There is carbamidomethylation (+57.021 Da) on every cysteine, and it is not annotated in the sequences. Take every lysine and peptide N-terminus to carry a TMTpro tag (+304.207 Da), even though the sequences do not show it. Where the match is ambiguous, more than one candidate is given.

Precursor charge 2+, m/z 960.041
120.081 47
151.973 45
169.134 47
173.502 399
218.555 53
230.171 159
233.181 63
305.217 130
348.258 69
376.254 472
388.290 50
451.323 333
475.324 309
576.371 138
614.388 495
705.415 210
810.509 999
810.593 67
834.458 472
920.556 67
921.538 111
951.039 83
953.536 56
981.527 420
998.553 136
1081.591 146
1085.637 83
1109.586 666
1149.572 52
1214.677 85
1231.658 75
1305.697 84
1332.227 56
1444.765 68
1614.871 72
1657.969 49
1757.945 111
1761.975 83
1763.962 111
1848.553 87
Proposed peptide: AVTEEFQPVYK (0.99)
Formula: C77[13C]14H141N15[15N]4O25; Calculated mass: 1918.0697 Da; Intensity explained: 74%; Bond coverage: 9 of 10; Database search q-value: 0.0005; Neutral mass: 1918.067 Da
Fragment assignments:
y4+	810.509
b7+	1109.586
y2+	614.388
b1+	376.254
b5+	834.458
b6+	981.527
y1+	451.323
b2+	475.324
b4+	705.415
a7+	1081.591
b3+	576.371
whole tag	305.217
y5-NH3+	921.538
y7+	1214.677
prec-H2O++	951.039
y6+	1085.637
a1+	348.258
y9+	1444.765
a6+	953.536
imm. F	120.081

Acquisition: This sample is of Mus musculus origin. Protease used: trypsin. The instrument in this experiment was Orbitrap Fusion; ions were fragmented by HCD.